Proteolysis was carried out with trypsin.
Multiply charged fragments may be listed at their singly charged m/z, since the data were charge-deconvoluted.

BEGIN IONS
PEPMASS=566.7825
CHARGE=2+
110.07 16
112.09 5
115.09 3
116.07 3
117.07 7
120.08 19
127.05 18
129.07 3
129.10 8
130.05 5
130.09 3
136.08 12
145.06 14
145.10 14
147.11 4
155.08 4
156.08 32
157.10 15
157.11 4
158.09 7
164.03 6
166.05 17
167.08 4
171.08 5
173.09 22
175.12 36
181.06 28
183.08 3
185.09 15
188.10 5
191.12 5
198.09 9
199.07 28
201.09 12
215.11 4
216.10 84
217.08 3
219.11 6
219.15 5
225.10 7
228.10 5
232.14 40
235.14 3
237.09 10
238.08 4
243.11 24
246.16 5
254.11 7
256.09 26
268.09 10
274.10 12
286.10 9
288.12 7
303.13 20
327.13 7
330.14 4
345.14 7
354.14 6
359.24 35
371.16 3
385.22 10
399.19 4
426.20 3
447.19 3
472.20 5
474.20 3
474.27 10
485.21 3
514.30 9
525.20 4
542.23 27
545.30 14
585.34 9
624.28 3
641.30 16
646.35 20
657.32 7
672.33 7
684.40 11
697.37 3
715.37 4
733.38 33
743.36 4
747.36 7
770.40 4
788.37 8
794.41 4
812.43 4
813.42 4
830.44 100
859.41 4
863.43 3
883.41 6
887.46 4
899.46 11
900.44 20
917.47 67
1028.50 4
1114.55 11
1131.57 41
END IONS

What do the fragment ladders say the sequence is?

The precursor has m/z 566.7825 and charge 2+, which gives a neutral mass of 1131.550 Da.

y ladder, starting at 19.018 for water plus a proton, read from the C-terminus:
y1 175.12: +156.10 = R
y2 246.16: +71.04 = A
y3 359.24: +113.08 = L/I
y4 474.27: +115.03 = D
y5 545.30: +71.03 = A
y6 646.35: +101.05 = T
y7 733.38: +87.03 = S
y8 830.44: +97.06 = P
y9 917.47: +87.03 = S
Remainder from the last y ion to MH+: 215.09 = a gap (could be N + T, or Q + S, in either order)

We read the b series from the N-terminus, starting from a proton (1.007):
b2 216.10: +215.09 = a gap (could be N + T, or Q + S, in either order)
b3 303.13: +87.03 = S

Putting the steps together: <215.09>SPSTADLAR. This is not a full sequence. Each L may be isoleucine.

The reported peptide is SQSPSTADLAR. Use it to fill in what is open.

SQ accounts for the 215.09 gap (calc. 215.091).
Total: 1131.552 Da calculated, 1131.550 Da from the precursor.

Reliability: 99%
What each peak is: y8 = 830.44, b2 = 216.10, y9 = 917.47, y1 = 175.12, y3 = 359.24, y7 = 733.38, b2-NH3 = 199.07, internal TA = 173.09, y9-NH3 = 900.44, b3 = 303.13, y6 = 646.35, internal SP = 185.09, internal SP-CO = 157.10, internal TA-CO = 145.10, y5 = 545.30, y9-H2O = 899.46, y4 = 474.27, b3-NH3 = 286.10, b2-H2O = 198.09, y1-NH3 = 158.09, internal TAD = 288.12, a2 = 188.10, Imm-R-NH3 = 112.09, y2 = 246.16, internal PSTAD = 472.20, y8-NH3 = 813.42, internal SP-H2O = 167.08, y8-H2O = 812.43, y7-H2O = 715.37, y1-H2O = 157.11, y10-NH3 = 1028.50, internal TA-H2O = 155.08